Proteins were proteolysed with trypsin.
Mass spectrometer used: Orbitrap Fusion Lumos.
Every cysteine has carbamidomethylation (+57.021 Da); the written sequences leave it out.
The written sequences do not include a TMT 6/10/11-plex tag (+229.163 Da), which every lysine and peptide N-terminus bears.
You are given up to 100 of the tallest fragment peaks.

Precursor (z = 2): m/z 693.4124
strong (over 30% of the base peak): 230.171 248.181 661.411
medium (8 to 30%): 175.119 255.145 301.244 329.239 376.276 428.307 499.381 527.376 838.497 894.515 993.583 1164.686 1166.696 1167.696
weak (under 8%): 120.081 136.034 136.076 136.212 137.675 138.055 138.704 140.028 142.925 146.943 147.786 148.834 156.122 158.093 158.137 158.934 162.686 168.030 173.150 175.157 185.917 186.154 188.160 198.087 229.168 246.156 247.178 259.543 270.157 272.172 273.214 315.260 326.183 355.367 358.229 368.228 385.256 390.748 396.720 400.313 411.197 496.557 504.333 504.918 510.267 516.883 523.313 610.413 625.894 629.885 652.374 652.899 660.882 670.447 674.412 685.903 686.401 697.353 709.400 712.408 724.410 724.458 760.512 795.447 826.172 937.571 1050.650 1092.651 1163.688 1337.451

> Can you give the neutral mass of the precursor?
By the relation M = (m/z − 1.00728) × 2, M is 1384.810 Da.

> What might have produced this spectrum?
VVVM(ox)NNVLPR
Estimated confidence: near certain

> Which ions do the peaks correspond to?
| m/z | ion |
|---|---|
| 175.12 | y1 |
| 272.17 | y2 |
| 385.26 | y3 |
| 712.41 | y6 |
| 329.24 | b1 |
| 428.31 | b2 |
| 527.38 | b3 |
| 674.41 | b4 |
| 158.09 | y1-NH3 |
| 255.15 | y2-NH3 |
| 368.23 | y3-NH3 |
| 795.45 | y7-CH4SO |
| 894.52 | y8-CH4SO |
| 993.58 | y9-CH4SO |
| 610.41 | b4-CH4SO |
| 724.46 | b5-CH4SO |
| 838.50 | b6-CH4SO |
| 937.57 | b7-CH4SO |
| 1050.65 | b8-CH4SO |
| 301.24 | a1 |
| 400.31 | a2 |
| 499.38 | a3 |
| 661.41 | p-CH4SO 2+ |
| 230.17 | cleaved tag |

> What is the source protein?
Phosphatidylinositol 4-phosphate 5-kinase type-1 gamma (Pip5k1c, O70161), residues 235 to 244.